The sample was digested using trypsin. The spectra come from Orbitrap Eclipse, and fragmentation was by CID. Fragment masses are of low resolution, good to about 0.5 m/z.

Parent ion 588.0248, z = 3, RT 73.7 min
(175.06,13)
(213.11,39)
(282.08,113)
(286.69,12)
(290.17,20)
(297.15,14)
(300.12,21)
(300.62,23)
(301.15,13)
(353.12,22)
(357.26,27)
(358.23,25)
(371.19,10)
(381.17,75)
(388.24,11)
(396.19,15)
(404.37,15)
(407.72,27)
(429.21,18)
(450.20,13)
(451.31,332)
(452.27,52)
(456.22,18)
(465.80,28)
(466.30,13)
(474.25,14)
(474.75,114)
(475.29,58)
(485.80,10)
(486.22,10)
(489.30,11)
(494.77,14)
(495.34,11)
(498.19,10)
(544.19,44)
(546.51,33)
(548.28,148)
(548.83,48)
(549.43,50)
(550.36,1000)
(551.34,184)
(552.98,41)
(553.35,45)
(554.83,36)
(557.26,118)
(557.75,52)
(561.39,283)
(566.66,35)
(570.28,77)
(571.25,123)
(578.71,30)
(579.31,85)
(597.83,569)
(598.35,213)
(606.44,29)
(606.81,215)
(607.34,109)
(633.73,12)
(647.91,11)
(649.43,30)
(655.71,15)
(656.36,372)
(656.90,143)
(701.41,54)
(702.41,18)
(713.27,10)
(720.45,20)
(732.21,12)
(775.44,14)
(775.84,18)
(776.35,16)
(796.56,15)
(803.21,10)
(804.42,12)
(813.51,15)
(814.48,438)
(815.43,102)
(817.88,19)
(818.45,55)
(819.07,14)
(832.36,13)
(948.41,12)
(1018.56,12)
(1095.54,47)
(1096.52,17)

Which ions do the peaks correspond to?
407.72 → b5^2
451.31 → y1
452.27 → y1 isotope
465.80 → y6-H2O^2
474.75 → y6^2
475.29 → b2
548.28 → b8-H2O^2
550.36 → y2
551.34 → y2 isotope
557.26 → b8^2
597.83 → b9-H2O^2
606.81 → b9^2
649.43 → y3
656.36 → b10^2
701.41 → b4
702.41 → b4 isotope
814.48 → b5
815.43 → b5 isotope
1095.54 → b8-H2O
1096.52 → b8-H2O isotope

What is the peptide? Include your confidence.
[TMTpro]-VAPELPDSVVK[TMTpro]
Estimated confidence: confident, 99%

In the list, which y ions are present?
y1, y2, y3 and y6.

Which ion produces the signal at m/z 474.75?
The peak at m/z 474.75 is y6^2: the last 6 residues (PDSVVK), charge 2+.

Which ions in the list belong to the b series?
b2, b4, b5, b8, b9 and b10.